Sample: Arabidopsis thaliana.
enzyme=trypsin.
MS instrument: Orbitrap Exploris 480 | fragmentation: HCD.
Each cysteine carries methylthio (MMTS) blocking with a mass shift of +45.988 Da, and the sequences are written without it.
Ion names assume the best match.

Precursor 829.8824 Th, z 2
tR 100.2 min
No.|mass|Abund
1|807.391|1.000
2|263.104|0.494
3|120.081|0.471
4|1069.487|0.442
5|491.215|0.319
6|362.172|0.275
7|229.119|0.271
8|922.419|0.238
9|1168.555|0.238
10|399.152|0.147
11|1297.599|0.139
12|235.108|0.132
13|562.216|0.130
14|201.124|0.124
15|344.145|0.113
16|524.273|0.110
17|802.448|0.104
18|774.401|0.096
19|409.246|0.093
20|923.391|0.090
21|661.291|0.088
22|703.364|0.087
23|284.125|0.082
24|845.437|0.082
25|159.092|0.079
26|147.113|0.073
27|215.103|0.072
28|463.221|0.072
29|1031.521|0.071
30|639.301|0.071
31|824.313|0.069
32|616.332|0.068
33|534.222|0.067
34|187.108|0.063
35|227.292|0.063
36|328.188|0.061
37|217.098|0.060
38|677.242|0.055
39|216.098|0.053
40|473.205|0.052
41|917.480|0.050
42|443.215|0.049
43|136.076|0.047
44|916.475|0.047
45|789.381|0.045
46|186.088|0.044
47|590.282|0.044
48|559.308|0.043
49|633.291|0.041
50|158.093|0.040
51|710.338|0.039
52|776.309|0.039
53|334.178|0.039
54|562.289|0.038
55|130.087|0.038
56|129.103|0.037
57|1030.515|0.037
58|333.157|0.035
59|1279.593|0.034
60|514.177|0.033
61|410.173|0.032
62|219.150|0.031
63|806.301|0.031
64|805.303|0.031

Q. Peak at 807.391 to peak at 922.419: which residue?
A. The gap amounts to 115.028; the matching residue is aspartate (D) at residue mass 115.027.

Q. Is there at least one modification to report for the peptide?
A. The answer is no.

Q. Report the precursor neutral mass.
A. Taking the proton mass 1.00728 off the m/z and then multiplying by 2 gives 1657.750 Da.

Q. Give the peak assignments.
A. 147.113 y1 | 409.246 y3 | 524.273 y4 | 639.301 y5 | 710.338 y6 | 807.391 y7 | 922.419 y8 | 1069.487 y9 | 1168.555 y10 | 1297.599 y11 | 263.104 b2 | 362.172 b3 | 491.215 b4 | 590.282 b5 | 129.103 y1-18 | 130.087 y1-17 | 789.381 y7-18 | 1279.593 y11-18 | 473.205 b4-18 | 235.108 a2 | 334.178 a3 | 463.221 a4 | 562.289 a5 | 187.108 DV-28 internal | 201.124 VE-28 internal | 215.103 DV internal | 229.119 VE internal | 284.125 DPA internal | 328.188 VEV internal | 344.145 DVE internal | 399.152 DPAD internal | 443.215 DVEV internal | 562.216 PADDY internal | 120.081 Imm-F | 136.076 Imm-Y

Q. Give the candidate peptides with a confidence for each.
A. FDVEVFDPADDYVK (prob. 99%)

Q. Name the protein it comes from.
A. Probable phosphoglucomutase, cytoplasmic 1 (At1g23190, O49299), residues 189 to 202.